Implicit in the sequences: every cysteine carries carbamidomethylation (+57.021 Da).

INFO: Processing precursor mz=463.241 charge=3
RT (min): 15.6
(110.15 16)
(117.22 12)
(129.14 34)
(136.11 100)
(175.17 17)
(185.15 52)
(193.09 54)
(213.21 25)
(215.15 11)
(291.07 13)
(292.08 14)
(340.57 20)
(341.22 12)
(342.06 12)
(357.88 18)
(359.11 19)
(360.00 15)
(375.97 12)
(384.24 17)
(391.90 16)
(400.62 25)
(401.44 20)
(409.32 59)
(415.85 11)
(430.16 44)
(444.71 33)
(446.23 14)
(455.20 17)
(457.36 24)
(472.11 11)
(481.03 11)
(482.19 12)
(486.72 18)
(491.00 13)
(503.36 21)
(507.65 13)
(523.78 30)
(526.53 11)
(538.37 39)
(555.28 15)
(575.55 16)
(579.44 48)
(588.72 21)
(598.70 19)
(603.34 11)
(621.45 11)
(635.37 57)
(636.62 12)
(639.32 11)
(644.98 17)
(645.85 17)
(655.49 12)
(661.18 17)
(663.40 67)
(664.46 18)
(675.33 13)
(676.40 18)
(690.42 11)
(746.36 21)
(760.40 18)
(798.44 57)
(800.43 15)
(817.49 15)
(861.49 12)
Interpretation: VLESAAAAHEPHR
Assignment confidence: 99%
Mods: none | Theoretical neutral mass: 1386.7004 Da | Intensity explained: 24% | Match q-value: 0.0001 | Source protein: Arginine--tRNA ligase (argS, A9W7L3) | Residues: 507-519 | Protein's organism: Methylorubrum extorquens | Order taken from the database: S4-A5, P11-H12
Fragment assignments:
* 110.15 = immonium H
* 175.17 = y1
* 185.15 = a2
* 213.21 = b2
* 409.32 = y3
* 444.71 = y8++
* 523.78 = y10++
* 538.37 = y4
* 588.72 = y11++
* 644.98 = y12++
* 675.33 = y5
* 746.36 = y6
* 817.49 = y7

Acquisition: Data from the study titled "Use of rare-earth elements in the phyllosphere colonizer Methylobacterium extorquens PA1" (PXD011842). The sample comes from Methylorubrum extorquens PA1. Experimental condition: strain: PA1; material: bacterial cells; setting: in planta (Arabidopsis thaliana phyllosphere). Digestion of the proteins employed trypsin. The fragmentation method was HCD, and the measurements were made on Orbitrap Fusion. Fragment masses are of low resolution, good to about 0.5 m/z.